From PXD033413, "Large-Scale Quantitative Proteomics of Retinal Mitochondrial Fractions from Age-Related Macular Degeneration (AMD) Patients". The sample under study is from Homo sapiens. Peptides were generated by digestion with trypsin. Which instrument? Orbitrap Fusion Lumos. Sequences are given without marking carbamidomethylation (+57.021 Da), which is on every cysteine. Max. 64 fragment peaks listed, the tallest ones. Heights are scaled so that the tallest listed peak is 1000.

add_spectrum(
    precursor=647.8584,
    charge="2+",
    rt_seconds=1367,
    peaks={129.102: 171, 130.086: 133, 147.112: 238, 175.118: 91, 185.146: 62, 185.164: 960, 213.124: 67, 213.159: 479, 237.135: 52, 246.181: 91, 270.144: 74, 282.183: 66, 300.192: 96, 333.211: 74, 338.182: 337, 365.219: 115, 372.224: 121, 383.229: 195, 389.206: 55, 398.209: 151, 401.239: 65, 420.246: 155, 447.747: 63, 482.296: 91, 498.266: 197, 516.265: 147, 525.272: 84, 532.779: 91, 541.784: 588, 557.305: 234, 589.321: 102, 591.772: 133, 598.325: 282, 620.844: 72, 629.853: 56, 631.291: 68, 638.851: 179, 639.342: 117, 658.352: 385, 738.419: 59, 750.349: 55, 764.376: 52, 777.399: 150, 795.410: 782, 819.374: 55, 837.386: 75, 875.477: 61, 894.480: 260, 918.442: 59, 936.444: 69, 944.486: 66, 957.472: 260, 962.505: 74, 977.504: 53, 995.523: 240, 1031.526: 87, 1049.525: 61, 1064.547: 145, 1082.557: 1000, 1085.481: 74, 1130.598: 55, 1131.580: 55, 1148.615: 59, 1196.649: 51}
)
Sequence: VLSTVHTHSSVK 99%
Mods: none | Molecular formula: C56H95N17O18 | Monoisotopic mass: 1293.7041 Da | Explained intensity: 83% | Bond coverage: 11 of 11 | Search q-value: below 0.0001 | Protein: Aminoacyl tRNA synthase complex-interacting multifunctional protein 2 (AIMP2, Q13155) | Position in protein: 148-159
Fragment annotation: 147.112 (y1) | 246.181 (y2) | 333.211 (y3) | 420.246 (y4) | 557.305 (y5) | 658.352 (y6) | 795.410 (y7) | 398.209 (y7++) | 894.480 (y8) | 447.747 (y8++) | 995.523 (y9) | 498.266 (y9++) | 1082.557 (y10) | 541.784 (y10++) | 598.325 (y11++) | 213.159 (b2) | 300.192 (b3) | 401.239 (b4) | 738.419 (b7) | 875.477 (b8) | 962.505 (b9) | 525.272 (b10++) | 1148.615 (b11) | 129.102 (y1-H2O) | 130.086 (y1-NH3) | 777.399 (y7-H2O) | 389.206 (y7-H2O++) | 1064.547 (y10-H2O) | 532.779 (y10-H2O++) | 589.321 (y11-H2O++) | 282.183 (b3-H2O) | 383.229 (b4-H2O) | 482.296 (b5-H2O) | 944.486 (b9-H2O) | 1031.526 (b10-H2O) | 516.265 (b10-H2O++) | 1130.598 (b11-H2O) | 185.164 (a2) | 638.851 (parent-H2O++) | 639.342 (parent-NH3++) | 237.135 (internal VH) | 338.182 (internal TVH)